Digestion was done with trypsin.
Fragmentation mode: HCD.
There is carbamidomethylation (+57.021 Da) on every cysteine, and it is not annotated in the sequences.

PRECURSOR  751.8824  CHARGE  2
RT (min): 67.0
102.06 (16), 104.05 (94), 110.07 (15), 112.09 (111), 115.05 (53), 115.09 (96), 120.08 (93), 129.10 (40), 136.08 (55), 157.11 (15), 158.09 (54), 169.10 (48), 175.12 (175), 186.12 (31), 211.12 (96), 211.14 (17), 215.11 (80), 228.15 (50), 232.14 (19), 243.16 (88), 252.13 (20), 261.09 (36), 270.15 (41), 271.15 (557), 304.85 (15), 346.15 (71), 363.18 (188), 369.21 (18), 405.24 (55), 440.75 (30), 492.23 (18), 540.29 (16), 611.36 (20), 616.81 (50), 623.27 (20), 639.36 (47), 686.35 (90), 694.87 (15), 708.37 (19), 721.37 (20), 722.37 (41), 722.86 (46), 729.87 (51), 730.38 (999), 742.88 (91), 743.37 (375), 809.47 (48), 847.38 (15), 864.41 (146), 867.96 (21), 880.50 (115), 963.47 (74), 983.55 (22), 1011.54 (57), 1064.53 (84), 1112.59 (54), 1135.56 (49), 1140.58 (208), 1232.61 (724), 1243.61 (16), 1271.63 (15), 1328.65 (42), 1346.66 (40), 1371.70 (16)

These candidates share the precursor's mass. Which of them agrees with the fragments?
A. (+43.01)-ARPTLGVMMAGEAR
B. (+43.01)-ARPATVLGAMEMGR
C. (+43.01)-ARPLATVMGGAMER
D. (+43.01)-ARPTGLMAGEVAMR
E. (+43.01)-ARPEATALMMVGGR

The answer is B.

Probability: 0.99
Labelled peaks: 175.12 = y1 | 232.14 = y2 | 363.18 = y3 | 492.23 = y4 | 623.27 = y5 | 864.41 = y8 | 963.47 = y9 | 1064.53 = y10 | 1135.56 = y11 | 1232.61 = y12 | 616.81 = y12 2+ | 694.87 = y13 2+ | 115.05 = b1 | 271.15 = b2 | 540.29 = b5 | 639.36 = b6 | 809.47 = b8 | 405.24 = b8 2+ | 880.50 = b9 | 440.75 = b9 2+ | 1011.54 = b10 | 1140.58 = b11 | 1271.63 = b12 | 1328.65 = b13 | 157.11 = y1-H2O | 158.09 = y1-NH3 | 215.11 = y2-NH3 | 346.15 = y3-NH3 | 847.38 = y8-NH3 | 686.35 = y13-NH3 2+ | 243.16 = a2 | 983.55 = a10 | 1112.59 = a11 | 742.88 = precursor-H2O 2+ | 743.37 = precursor-NH3 2+ | 169.10 = int. PA | 252.13 = int. PAT-H2O | 261.09 = int. ME | 270.15 = int. PAT | 369.21 = int. PATV | 102.06 = immonium E | 104.05 = immonium M | 112.09 = immonium R-NH3